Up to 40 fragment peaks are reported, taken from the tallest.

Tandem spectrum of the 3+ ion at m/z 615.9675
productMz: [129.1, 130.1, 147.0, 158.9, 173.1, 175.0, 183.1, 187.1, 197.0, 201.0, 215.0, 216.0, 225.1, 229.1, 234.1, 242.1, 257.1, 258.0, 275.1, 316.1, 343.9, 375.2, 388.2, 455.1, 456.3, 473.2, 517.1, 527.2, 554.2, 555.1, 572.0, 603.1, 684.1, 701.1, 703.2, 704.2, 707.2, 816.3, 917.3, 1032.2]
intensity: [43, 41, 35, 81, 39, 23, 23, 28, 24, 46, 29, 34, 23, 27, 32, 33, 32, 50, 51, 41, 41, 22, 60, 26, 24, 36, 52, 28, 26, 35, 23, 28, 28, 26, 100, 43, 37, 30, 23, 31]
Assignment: AENTGVELDDVWELQK
Confidence: near certain
Share of listed intensity explained: 55%
Cleavages seen: 7 of 15
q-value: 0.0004
Protein's organism: Homo sapiens
Precursor neutral mass: 1844.881 Da
Residues the ladder does not order: A1-E2, N3-G5, V6-E7, L8-V11, W12-E13
Peak identities: y1 = 147.0, y2 = 275.1, y3 = 388.2, y5 = 703.2, b2 = 201.0, b5 = 473.2, b7 = 701.1, y1-H2O = 129.1, y2-H2O = 257.1, b2-H2O = 183.1, b5-H2O = 455.1, b6-H2O = 554.2, b6-NH3 = 555.1, b7-NH3 = 684.1, a2 = 173.1, y4 or y8^2 = 517.1, b11^2 or b6 = 572.0, immonium W = 158.9, y5 iso1 = 704.2

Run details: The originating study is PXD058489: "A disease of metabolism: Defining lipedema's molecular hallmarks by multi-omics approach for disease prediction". Sample source (organism): Homo sapiens. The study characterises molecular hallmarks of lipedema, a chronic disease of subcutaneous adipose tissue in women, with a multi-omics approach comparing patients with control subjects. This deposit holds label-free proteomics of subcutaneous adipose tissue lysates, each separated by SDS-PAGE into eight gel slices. Sample details: run type: fraction series; material: subcutaneous adipose tissue; fraction: gel slice 1. Proteolytic enzyme: trypsin. Spectra were acquired on Orbitrap Fusion Lumos. The fragment scans are low resolution (about ±0.5 m/z).